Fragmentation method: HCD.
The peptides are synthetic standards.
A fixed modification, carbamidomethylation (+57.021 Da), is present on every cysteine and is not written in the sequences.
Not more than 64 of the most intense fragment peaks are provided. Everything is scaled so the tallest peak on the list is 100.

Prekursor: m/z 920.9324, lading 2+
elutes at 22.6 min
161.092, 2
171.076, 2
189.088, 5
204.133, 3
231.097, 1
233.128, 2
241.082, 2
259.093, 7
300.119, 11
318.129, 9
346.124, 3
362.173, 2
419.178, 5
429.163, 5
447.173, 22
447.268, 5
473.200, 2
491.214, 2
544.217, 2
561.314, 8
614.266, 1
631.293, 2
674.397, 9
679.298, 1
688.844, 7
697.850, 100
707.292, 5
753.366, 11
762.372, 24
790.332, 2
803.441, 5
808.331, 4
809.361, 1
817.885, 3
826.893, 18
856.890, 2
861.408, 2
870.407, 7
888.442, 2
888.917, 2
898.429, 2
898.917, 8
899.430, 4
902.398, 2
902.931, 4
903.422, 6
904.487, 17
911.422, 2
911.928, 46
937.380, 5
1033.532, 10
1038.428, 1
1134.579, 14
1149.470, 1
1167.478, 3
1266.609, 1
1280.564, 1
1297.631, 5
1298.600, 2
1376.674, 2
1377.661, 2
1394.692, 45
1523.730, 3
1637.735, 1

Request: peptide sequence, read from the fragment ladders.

The 2+ precursor ion, m/z 920.9324, has neutral mass 1839.850 Da.

y ladder from the C-terminus, baseline water + proton = 19.018:
y2 204.133: +185.115 = tentatively G + K, order unknown
y4 447.268: +243.135 = tentatively D + K, or R + S, order unknown
y5 561.314: +114.046 = N
y6 674.397: +113.083 = L/I
y7 803.441: +129.044 = E
y8 904.487: +101.046 = T
y9 1033.532: +129.045 = E
y10 1134.579: +101.047 = T
y11 1297.631: +163.052 = Y
y12 1394.692: +97.061 = P
y13 1523.730: +129.038 = E
Step from the final y ion to the whole peptide (MH+): 317.13 = tentatively M + W, order unknown

b ladder, read from the N-terminal end, beginning with a proton (1.007):
b2 189.088: +188.081 = tentatively G + M, or S + T, order unknown
b3 318.129: +129.041 = E
b4 447.173: +129.044 = E
b5 544.217: +97.044 = P
b6 707.292: +163.075 = Y
b7 808.331: +101.039 = T
b8 937.380: +129.049 = E
b9 1038.428: +101.048 = T
b10 1167.478: +129.050 = E
b11 1280.564: +113.086 = L/I
b? 1637.735: +357.171 = a gap of unknown composition
The last b ion falls 185.11 short of MH+ minus water, which corresponds to tentatively G + K, order unknown

Sequence with mass gaps: (188.081 Da)EEPYTETELN(243.135 Da)(185.115 Da). L is written for L/I.

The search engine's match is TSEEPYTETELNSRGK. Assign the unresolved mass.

188.081: TS, 188.080 by calculation
243.135: SR, 243.133 by calculation
185.115: GK, 185.116 by calculation
Whole peptide: calculated 1839.849 Da, measured 1839.850.

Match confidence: confident
Interpreted peaks: 204.133 (y2 +GK); 447.268 (y4 +SR); 561.314 (y5 +N); 674.397 (y6 +L); 803.441 (y7 +E); 904.487 (y8 +T); 1033.532 (y9 +E); 1134.579 (y10 +T); 1297.631 (y11 +Y); 1394.692 (y12 +P); 697.850 (y12^2+); 1523.730 (y13 +E); 762.372 (y13^2+); 826.893 (y14^2+ +E); 870.407 (y15^2+ +S); 189.088 (b2 +TS); 318.129 (b3 +E); 447.173 (b4 +E); 544.217 (b5 +P); 707.292 (b6 +Y); 808.331 (b7 +T); 937.380 (b8 +E); 1038.428 (b9 +T); 1167.478 (b10 +E); 1280.564 (b11 +L); 1637.735 (b14 +NSR); 1376.674 (y12-H2O); 1377.661 (y12-NH3); 688.844 (y12-H2O^2+); 753.366 (y13-H2O^2+); 817.885 (y14-H2O^2+); 861.408 (y15-H2O^2+); 171.076 (b2-H2O); 300.119 (b3-H2O); 429.163 (b4-H2O); 790.332 (b7-H2O); 1149.470 (b10-H2O); 161.092 (a2); 419.178 (a4); 679.298 (a6); 911.928 (prec-H2O^2+); 231.097 (TE internal); 241.082 (EE-H2O internal); 259.093 (EE internal); 346.124 (SEE internal); 362.173 (PYT internal); 491.214 (EPYT internal)